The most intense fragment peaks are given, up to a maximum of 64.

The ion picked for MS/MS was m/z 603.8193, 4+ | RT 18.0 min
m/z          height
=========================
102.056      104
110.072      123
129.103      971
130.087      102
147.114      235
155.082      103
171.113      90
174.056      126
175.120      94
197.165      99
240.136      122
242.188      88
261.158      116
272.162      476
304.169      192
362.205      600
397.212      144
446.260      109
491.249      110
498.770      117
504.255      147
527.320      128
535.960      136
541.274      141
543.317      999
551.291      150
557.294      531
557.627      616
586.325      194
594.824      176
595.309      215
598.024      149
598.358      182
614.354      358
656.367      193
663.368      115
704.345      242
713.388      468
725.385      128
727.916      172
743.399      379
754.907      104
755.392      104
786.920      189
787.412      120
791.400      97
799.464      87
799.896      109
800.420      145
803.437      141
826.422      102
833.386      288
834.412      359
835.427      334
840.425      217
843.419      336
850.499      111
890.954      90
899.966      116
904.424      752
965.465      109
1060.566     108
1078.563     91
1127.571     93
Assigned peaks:
147.11,y1 +K
446.26,y4 +GLE
543.32,y5 +P
272.16,y5^2+
614.35,y6 +A
713.39,y14^2+
786.92,y15^2+ +M[Oxidation]
835.43,y16^2+ +P
557.29,y16^3+
242.19,b2 +KI
527.32,b5 +IGD
656.37,b6 +E
743.40,b7 +S
799.90,b15^2+
843.42,b16^2+ +S
899.97,b17^2+ +L
129.10,y1-18
130.09,y1-17
754.91,y15-64^2+
803.44,y16-64^2+
826.42,y16-18^2+
725.39,b7-18
791.40,b15-17^2+
834.41,b16-18^2+
890.95,b17-18^2+
155.08,PG internal
171.11,IG internal
397.21,PGLE internal
102.06,E immonium
557.63,y16^3+ M+1
Best candidate: KIIGDESPM[Oxidation]TARPADSLAPGLEK
P(correct): 0.99
Close rivals: none found
Elemental formula: C103H174N28O36S; Theoretical neutral mass: 2411.2366 Da; Precursor mass error: +4.7 ppm; Bonds covered: 12 of 22; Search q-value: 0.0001; Species: Acididesulfobacillus acetoxydans; Precursor neutral mass: 2411.248 Da; Stretches of unproven order: K1-I2, I3-D5, T10-D15, G20-E22

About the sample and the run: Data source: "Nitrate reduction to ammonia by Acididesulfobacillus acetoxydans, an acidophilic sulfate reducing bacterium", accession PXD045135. Taxonomy: Acididesulfobacillus acetoxydans. Recorded for this sample: strain: DSM 29876; material: cells; medium: anoxic basal medium with glycerol and yeast extract; time: mid-exponential phase; treatment: sulfate as electron acceptor (20 mM sulfate). Digest: trypsin. Mass spectrometer: Orbitrap Exploris 480. Fragmentation method: HCD.